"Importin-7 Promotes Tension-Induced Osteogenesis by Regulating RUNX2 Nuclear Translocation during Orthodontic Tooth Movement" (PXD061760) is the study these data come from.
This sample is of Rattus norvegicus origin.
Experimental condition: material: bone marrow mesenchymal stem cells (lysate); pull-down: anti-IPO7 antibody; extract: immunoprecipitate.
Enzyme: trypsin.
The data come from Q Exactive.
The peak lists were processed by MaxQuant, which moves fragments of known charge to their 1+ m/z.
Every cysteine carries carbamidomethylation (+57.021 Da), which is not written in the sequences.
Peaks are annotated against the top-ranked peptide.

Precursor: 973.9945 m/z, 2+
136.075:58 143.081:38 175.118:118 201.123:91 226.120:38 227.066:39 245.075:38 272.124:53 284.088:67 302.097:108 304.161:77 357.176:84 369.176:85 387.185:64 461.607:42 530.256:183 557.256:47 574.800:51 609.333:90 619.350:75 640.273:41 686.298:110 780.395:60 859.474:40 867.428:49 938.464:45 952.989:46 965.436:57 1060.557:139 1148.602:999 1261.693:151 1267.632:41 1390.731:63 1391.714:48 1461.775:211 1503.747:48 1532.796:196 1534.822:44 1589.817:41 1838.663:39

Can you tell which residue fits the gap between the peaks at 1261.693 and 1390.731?
Measured gap 129.038 versus residue mass 129.043: a match to glutamate (E).

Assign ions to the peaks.
y1 at 175.118; y2 at 304.161; y4 at 530.256; y6 at 780.395; y7 at 867.428; y8 at 938.464; y10 at 1148.602; y10²⁺ at 574.800; y11 at 1261.693; y12 at 1390.731; y13 at 1461.775; y14 at 1532.796; b2 at 245.075; b3 at 302.097; b6 at 557.256; b7 at 686.298; b2-H2O at 227.066; b3-H2O at 284.088; internal AA at 143.081; internal AAE at 272.124; internal DGIA at 357.176; internal PLASHI at 619.350

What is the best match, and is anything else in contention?
1. EDGIAAEIPLASHIPEER [0.99]

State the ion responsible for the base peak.
The peak at m/z 1148.602 is the ion y10, which here means the last 10 residues (PLASHIPEER), charge 1+.

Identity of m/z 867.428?
m/z 867.428 = y7; the last 7 residues (SHIPEER), charge 1+.

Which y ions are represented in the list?
y1, y2, y4, y6, y7, y8, y10, y11, y12, y13 and y14.